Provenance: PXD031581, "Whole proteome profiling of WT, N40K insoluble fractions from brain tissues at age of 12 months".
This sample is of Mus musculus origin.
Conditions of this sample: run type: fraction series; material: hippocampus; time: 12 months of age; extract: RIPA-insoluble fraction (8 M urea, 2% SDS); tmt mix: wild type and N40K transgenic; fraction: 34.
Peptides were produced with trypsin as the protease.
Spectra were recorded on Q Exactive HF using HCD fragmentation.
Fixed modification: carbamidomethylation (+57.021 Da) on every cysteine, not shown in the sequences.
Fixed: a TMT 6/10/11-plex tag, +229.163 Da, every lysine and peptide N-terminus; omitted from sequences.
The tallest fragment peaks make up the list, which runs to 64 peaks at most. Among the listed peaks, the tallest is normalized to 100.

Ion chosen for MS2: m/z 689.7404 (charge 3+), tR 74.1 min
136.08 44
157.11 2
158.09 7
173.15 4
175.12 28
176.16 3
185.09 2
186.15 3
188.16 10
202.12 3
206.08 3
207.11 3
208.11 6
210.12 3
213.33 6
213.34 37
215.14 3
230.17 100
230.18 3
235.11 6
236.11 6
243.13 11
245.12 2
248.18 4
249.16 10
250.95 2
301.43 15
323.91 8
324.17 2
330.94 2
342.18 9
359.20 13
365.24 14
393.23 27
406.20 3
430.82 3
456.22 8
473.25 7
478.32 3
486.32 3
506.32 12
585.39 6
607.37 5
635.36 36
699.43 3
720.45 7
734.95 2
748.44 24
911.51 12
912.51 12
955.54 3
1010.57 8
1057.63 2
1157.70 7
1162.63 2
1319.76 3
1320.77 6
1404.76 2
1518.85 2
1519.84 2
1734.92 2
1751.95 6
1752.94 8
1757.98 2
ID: YIEIYVQKVNPSR (very high)
Theoretical neutral mass: 2066.1930 Da
Precursor error: +3.1 ppm
Explained intensity: 69%
Bond coverage: 9 of 12
Measured neutral mass: 2066.199 Da
Order not shown by the fragments: Q7-V9, P11-S12
Peak annotations: 175.12 y1 | 359.20 y3 | 473.25 y4 | 1057.63 y7 | 1319.76 y9 | 393.23 b1 | 506.32 b2 | 635.36 b3 | 748.44 b4 | 911.51 b5 | 1010.57 b6 | 157.11 y1-H2O | 158.09 y1-NH3 | 245.12 y2-NH3 | 342.18 y3-NH3 | 456.22 y4-NH3 | 365.24 a1 | 478.32 a2 | 607.37 a3 | 720.45 a4 | 185.09 internal PS | 215.14 internal IE-CO | 243.13 internal IE | 406.20 internal EIY | 486.32 internal QK | 585.39 internal VQK | 699.43 internal QKVN | 136.08 Y immonium | 230.17 cleaved tag | 912.51 b5 13C